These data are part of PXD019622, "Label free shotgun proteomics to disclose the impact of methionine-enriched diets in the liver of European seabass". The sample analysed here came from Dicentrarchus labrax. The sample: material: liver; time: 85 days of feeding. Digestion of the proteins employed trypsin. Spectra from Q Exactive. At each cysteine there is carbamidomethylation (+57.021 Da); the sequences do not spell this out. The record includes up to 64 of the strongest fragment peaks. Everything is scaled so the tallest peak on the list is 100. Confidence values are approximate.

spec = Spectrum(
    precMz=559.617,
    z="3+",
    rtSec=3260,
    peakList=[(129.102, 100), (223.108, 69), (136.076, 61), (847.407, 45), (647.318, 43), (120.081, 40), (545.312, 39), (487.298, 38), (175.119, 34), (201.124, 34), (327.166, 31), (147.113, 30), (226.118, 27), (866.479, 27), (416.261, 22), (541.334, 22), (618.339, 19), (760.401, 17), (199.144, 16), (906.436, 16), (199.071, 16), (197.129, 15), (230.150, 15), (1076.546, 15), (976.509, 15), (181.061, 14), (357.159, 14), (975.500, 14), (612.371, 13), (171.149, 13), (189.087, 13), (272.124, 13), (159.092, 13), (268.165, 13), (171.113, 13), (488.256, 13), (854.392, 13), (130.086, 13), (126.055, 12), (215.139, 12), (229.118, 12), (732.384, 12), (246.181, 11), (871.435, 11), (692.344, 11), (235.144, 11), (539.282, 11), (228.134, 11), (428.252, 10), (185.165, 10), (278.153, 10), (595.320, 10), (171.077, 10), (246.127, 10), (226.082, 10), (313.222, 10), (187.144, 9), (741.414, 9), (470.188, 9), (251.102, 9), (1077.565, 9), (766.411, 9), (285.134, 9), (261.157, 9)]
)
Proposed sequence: ESGVDLTKDNMALQR
Conf.: 0.90
Modifications: none
Elemental formula: C68H117N21O26S
Backbone bonds with an ion: 9 of 14
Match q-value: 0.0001
Observed mass: 1675.829 Da
Peaks accounted for: y1 = 175.119, y3 = 416.261, y4 = 487.298, y5 = 618.339, y6 = 732.384, y7 = 847.407, y8 = 975.500, y8++ = 488.256, y9 = 1076.546, y10++ = 595.320, b2-H2O = 199.071, b5-H2O = 470.188, a2 = 189.087, int GVD = 272.124, y8 M+1 = 976.509